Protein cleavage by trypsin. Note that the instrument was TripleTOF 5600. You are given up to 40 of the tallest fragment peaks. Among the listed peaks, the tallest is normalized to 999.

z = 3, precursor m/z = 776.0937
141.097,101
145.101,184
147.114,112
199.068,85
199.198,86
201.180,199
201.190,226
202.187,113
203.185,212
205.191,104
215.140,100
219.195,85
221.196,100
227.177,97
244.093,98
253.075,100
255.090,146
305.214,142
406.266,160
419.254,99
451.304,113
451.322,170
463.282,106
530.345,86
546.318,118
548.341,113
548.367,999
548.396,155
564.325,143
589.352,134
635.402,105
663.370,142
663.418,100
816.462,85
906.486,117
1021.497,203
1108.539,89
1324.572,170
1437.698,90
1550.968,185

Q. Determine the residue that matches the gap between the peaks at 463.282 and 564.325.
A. The spacing of 101.043 matches threonine (T), whose residue mass is 101.048.

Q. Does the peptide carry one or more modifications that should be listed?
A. Yes, the peptide is modified: an iTRAQ 8-plex tag on the N-terminus and an iTRAQ 8-plex tag on K16.

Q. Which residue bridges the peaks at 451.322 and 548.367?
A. The distance between the peaks is 97.045, which fits the residue mass of proline (P), 97.053.

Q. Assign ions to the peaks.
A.
305.214 → whole tag
406.266 → b1
451.322 → y1
463.282 → b2
546.318 → b3-H2O
548.367 → y2
564.325 → b3
906.486 → b6
1021.497 → b7
1108.539 → b8
1437.698 → b11

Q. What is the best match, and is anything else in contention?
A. (+304.21)-TGTVNEDSSEIILDPK(+304.21)
Assignment confidence: 0.99

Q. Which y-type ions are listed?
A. y1 and y2.

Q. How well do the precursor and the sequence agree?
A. m/z calculated: 776.0914. Resulting error: +2.9 ppm.

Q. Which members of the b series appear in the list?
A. b1, b2, b3, b6, b7, b8 and b11.

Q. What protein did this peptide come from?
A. Potassium/sodium hyperpolarization-activated cyclic nucleotide-gated channel 1 (Hcn1, Q9JKB0), residues 185 to 200.